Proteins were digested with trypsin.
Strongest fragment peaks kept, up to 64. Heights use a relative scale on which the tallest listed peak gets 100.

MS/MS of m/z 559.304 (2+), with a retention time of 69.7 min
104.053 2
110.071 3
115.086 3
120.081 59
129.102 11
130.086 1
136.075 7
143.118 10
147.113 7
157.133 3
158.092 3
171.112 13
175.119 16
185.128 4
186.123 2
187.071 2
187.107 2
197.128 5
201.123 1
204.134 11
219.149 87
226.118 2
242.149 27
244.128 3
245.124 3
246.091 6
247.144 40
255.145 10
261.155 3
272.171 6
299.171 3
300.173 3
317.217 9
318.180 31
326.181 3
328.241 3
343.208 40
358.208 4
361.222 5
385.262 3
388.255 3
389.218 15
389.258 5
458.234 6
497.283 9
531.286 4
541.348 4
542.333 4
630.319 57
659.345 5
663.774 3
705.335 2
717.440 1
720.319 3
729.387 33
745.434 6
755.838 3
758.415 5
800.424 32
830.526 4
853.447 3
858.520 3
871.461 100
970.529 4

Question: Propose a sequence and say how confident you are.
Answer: FVAAVATDAPR
Match probability: 99%

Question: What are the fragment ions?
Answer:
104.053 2 ?
110.071 3 ?
115.086 3 ?
120.081 59 imm(F)
129.102 11 ?
130.086 1 ?
136.075 7 ?
143.118 10 internal-VA-CO
147.113 7 ?
157.133 3 ?
158.092 3 y1-NH3
171.112 13 internal-VA
175.119 16 y1
185.128 4 ?
186.123 2 ?
187.071 2 internal-DA
187.107 2 ?
197.128 5 ?
201.123 1 ?
204.134 11 ?
219.149 87 a2
226.118 2 ?
242.149 27 internal-VAA
244.128 3 ?
245.124 3 ?
246.091 6 ?
247.144 40 b2
255.145 10 y2-NH3
261.155 3 ?
272.171 6 y2
299.171 3 ?
300.173 3 b3-H2O
317.217 9 ?
318.180 31 b3
326.181 3 y3-NH3
328.241 3 ?
343.208 40 y3
358.208 4 ?
361.222 5 a4
385.262 3 ?
388.255 3 ?
389.218 15 b4
389.258 5 ?
458.234 6 y4
497.283 9 ?
531.286 4 ?
541.348 4 ?
542.333 4 ?
630.319 57 y6
659.345 5 ?
663.774 3 ?
705.335 2 ?
717.440 1 ?
720.319 3 ?
729.387 33 y7
745.434 6 ?
755.838 3 ?
758.415 5 ?
800.424 32 y8
830.526 4 ?
853.447 3 y9-H2O
858.520 3 ?
871.461 100 y9
970.529 4 y10

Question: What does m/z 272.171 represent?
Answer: The m/z 272.171 peak is y2, meaning the last 2 residues (PR), charge 1+.

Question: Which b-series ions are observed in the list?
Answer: b2, b3 and b4.

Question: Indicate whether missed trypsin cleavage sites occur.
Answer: There are none.